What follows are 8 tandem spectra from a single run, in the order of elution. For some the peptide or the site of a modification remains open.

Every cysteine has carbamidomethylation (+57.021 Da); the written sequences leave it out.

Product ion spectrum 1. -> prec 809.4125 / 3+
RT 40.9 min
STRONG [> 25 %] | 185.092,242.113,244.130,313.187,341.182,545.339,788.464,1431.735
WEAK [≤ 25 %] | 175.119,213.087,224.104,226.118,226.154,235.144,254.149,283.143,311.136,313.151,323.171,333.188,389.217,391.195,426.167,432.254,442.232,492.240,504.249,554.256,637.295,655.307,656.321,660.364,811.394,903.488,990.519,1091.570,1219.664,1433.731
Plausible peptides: unassigned
Precursor neutral mass: 2425.216 Da

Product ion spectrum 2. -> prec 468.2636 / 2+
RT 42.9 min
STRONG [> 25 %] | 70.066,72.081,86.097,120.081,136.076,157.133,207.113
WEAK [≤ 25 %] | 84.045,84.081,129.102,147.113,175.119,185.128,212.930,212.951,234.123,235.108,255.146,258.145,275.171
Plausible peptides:
1. YAIALEQK: 40%
2. another sequence or form: 60%
Precursor neutral mass: 934.513 Da
Peak assignments: {"Imm-E-H2O": 84.045, "Imm-K-NH3": 84.081, "Imm-L/I": 86.097, "y1-H2O": 129.102, "Imm-Y": 136.076, "y1": 147.113, "AI-CO internal": 157.133, "AI internal": 185.128, "a2": 207.113, "b2": 235.108, "y2-NH3": 258.145, "y2": 275.171}

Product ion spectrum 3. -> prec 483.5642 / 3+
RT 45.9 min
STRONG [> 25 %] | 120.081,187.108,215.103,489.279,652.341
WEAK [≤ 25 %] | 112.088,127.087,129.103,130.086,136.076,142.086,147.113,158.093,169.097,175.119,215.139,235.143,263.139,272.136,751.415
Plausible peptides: none found
Precursor neutral mass: 1447.671 Da

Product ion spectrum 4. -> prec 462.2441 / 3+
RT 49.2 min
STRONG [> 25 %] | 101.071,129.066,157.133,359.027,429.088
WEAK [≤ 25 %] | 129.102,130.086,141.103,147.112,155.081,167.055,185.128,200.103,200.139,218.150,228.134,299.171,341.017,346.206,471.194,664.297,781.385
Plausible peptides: none found
Precursor neutral mass: 1383.710 Da

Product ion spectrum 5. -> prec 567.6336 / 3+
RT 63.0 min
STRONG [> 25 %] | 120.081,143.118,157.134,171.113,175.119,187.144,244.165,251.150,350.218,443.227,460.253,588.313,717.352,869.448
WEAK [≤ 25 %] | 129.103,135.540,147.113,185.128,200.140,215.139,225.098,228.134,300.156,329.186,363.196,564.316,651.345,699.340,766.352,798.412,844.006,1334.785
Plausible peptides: no peptide assigned
Precursor neutral mass: 1699.879 Da
Part of the spectrum fits: LHVVDSFAIEGAPSTR (3+), giving y1 175.119, b2 251.150, b3 350.218, y3 363.196, y4 460.253, b5 564.316, y6 588.313, b6 651.345, y7 717.352, b7 798.412, b8 869.448

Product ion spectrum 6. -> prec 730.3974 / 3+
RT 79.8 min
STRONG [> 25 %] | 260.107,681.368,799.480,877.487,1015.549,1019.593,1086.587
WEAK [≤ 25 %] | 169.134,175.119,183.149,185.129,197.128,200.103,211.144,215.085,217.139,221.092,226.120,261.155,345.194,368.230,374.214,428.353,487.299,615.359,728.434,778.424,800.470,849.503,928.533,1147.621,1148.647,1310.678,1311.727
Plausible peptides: none found
Precursor neutral mass: 2188.170 Da

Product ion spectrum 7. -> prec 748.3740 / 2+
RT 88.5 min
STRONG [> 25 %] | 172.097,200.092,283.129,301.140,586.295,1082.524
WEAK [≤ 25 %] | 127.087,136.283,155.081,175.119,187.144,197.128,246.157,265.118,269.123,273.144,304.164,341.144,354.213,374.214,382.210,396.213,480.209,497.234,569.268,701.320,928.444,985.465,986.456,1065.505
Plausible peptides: no peptide assigned
Precursor neutral mass: 1494.733 Da

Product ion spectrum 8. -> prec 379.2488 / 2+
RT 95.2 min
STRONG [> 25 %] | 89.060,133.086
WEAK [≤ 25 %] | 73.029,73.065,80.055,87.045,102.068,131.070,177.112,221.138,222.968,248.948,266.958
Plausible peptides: unknown
Precursor neutral mass: 756.483 Da

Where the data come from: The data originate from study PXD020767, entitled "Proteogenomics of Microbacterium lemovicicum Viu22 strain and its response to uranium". Source organism: Microbacterium sp. LEw-1055. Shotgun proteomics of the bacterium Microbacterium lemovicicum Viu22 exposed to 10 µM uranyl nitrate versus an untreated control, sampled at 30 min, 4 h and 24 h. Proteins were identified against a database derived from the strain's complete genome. Conditions of this sample: strain: Viu22. Digestion was done with trypsin. Data acquired on Q Exactive HF.